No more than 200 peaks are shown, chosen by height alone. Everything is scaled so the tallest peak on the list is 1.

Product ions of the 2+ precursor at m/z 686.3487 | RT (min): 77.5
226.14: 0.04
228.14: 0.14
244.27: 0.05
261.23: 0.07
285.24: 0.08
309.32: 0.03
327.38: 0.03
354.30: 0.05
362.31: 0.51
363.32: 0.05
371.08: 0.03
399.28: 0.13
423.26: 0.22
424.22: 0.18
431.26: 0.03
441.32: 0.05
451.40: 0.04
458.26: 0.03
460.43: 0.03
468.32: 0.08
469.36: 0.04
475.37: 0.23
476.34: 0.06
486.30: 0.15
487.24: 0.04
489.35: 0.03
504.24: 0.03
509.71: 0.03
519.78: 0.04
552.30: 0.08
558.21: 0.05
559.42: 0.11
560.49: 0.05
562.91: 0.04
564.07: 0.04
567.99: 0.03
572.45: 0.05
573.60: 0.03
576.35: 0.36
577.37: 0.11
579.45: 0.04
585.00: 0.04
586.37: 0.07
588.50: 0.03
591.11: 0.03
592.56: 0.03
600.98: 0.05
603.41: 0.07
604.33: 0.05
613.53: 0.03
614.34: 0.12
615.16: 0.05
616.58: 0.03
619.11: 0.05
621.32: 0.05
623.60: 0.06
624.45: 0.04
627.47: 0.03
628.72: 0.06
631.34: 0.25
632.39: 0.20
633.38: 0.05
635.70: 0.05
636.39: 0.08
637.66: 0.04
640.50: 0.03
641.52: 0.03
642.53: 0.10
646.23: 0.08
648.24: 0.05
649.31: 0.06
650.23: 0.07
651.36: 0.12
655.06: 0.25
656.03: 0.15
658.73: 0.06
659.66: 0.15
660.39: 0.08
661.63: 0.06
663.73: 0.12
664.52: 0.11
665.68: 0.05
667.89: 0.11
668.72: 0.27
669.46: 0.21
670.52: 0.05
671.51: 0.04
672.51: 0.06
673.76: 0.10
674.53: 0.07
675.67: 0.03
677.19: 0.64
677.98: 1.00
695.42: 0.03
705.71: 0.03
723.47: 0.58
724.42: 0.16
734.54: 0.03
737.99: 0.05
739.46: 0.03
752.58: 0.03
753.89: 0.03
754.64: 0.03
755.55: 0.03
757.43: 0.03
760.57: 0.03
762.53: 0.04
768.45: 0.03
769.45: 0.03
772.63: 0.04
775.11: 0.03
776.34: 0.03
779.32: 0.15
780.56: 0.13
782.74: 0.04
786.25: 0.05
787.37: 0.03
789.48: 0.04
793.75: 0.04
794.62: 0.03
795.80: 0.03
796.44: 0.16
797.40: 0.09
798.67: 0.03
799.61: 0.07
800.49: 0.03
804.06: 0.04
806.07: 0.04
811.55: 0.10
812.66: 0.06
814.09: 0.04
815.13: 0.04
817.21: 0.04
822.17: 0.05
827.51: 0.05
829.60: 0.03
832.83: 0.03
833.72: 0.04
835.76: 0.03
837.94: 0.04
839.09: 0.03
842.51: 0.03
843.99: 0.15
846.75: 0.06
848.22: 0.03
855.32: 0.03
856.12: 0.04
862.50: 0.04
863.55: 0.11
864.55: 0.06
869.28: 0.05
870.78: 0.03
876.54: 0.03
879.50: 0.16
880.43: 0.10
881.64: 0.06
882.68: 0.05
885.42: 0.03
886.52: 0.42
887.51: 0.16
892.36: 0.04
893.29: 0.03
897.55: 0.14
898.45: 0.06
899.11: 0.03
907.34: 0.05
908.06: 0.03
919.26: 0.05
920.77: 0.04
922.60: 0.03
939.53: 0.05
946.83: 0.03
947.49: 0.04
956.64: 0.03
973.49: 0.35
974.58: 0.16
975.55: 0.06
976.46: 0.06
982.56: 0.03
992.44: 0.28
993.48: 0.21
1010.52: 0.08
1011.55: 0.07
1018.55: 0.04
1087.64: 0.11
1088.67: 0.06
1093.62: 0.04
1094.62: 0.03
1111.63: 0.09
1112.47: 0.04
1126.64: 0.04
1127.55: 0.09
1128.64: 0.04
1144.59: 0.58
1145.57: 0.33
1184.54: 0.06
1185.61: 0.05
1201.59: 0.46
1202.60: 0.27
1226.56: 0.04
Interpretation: [Carbamidomethyl]-IGGNSYFTITNK (85%); or something unlisted (15%)
Mods: carbamidomethylation on the N-terminus | Elemental formula: C61H94N16O20 | Precursor mass error: -0.1 ppm | Cleavages seen: 10 of 11 | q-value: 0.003 | Precursor neutral mass: 1370.683 Da | Stretches of unproven order: N11-K12
Ion assignments: 228.14 (b2+), 261.23 (y2+), 285.24 (b3+), 362.31 (y3+), 363.32 (y3+ M+1), 399.28 (b4+), 475.37 (y4+), 476.34 (y4+ M+1), 486.30 (b5+), 487.24 (b5+ M+1), 559.42 (y5-NH3+), 560.49 (y5-NH3+ M+1), 576.35 (y5+), 577.37 (y5+ M+1), 631.34 (b6-H2O+), 649.31 (b6+), 677.19 (precursor-H2O++), 723.47 (y6+), 724.42 (y6+ M+1), 779.32 (b7-NH3+), 796.44 (b7+), 797.40 (b7+ M+1), 879.50 (b8-H2O+), 886.52 (y7+), 887.51 (y7+ M+1), 897.55 (b8+), 898.45 (b8+ M+1), 973.49 (y8+), 974.58 (y8+ M+1), 992.44 (b9-H2O+), 1010.52 (b9+), 1087.64 (y9+), 1088.67 (y9+ M+1), 1093.62 (b10-H2O+), 1111.63 (b10+), 1112.47 (b10+ M+1), 1126.64 (y10-H2O+), 1127.55 (y10-NH3+), 1128.64 (y10-NH3+ M+1), 1144.59 (y10+), 1145.57 (y10+ M+1), 1201.59 (y11+), 1202.60 (y11+ M+1)

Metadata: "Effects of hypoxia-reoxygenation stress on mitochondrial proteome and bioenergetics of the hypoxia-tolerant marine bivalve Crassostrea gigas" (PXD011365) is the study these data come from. Taxonomy: Magallana gigas. Sample details: material: gill mitochondria; extract: phosphoprotein-enriched mitochondrial proteins. The protease here was trypsin. Fragmentation type: CID. MS2 resolution: low (0.5 m/z tolerance).